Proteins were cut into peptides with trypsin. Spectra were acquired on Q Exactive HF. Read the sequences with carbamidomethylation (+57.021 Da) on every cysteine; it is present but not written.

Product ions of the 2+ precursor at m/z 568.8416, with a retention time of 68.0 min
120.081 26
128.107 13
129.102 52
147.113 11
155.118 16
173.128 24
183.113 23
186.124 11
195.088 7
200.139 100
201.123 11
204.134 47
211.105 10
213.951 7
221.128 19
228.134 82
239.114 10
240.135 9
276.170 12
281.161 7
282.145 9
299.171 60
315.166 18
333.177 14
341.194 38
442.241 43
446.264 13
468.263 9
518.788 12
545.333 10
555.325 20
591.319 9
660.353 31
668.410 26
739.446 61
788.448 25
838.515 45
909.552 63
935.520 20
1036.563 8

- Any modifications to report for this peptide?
  Modifications to report: none.

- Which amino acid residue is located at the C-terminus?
  Lysine, symbol K.

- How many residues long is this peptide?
  Peptide length = 11 residues.

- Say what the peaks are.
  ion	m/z
y1-H2O	129.102
y1	147.113
y2-H2O	186.124
internal HG	195.088
a2	200.139
y2	204.134
b2-NH3	211.105
b2	228.134
internal TH	239.114
b3-H2O	281.161
b3-NH3	282.145
b3	299.171
y3	341.194
y4	442.241
y5	555.325
y6	668.410
y7	739.446
y8	838.515
y9	909.552

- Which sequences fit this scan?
  NLAVALITHGK [almost certain]
Probable co-eluting peptide: VTFKDVIEGK, charge 2, m/z 568.32; its peaks: b2 201.123, y3 333.177, y4 446.264, y5 545.333, y6 660.353, y7 788.448, y8 935.520, y9 1036.563